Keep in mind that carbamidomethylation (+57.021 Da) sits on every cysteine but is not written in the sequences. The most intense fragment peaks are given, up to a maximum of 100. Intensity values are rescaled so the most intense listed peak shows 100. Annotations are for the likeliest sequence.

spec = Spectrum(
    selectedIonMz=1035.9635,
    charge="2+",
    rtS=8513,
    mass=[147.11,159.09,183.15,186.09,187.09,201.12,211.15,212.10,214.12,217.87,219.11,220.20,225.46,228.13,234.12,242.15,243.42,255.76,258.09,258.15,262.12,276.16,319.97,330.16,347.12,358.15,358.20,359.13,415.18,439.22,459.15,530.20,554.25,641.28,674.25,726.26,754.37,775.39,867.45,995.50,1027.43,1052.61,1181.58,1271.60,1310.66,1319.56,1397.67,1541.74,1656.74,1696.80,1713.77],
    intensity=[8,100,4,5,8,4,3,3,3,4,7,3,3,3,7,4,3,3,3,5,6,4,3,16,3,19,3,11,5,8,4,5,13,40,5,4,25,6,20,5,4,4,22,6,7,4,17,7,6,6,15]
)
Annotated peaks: y1 = 147.11, y2 = 276.16, y3 = 439.22, y4 = 554.25, y5 = 641.28, y6 = 754.37, y7 = 867.45, y8 = 995.50, y9 = 1181.58, y11 = 1397.67, y13 = 1541.74, y14 = 1656.74, y15 = 1713.77, b3 = 358.15, b4 = 415.18, b5 = 530.20, b7 = 674.25, y2-H2O = 258.15, a3 = 330.16, prec-NH3++ = 1027.43, LS internal = 201.12, QL internal = 242.15, DGSS internal = 347.12, WGD internal = 359.13, Imm-W = 159.09
Peptide: (+43.01)-GAWGDGSSEWQLLSDYEK
ID confidence: good, 85%
PTMs: carbamylation on the N-terminus
Chemical formula: C91H127N23O33
Calculated mass: 2069.8967 Da
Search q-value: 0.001
Protein: Uncharacterized protein (NEMVEDRAFT_v1g243450, A7S7W7)
Precursor neutral mass: 2069.912 Da
Residues the ladder does not order: G1-W3, G6-S7, S8-E9

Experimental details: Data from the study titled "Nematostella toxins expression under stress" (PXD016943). Species sampled: Nematostella vectensis. Recorded for this sample: material: whole polyps (3 females pooled); strain: North Carolina population; treatment: control (20 °C, normal conditions). Cleavage enzyme: trypsin. MS/MS on Q Exactive, fragmentation by HCD.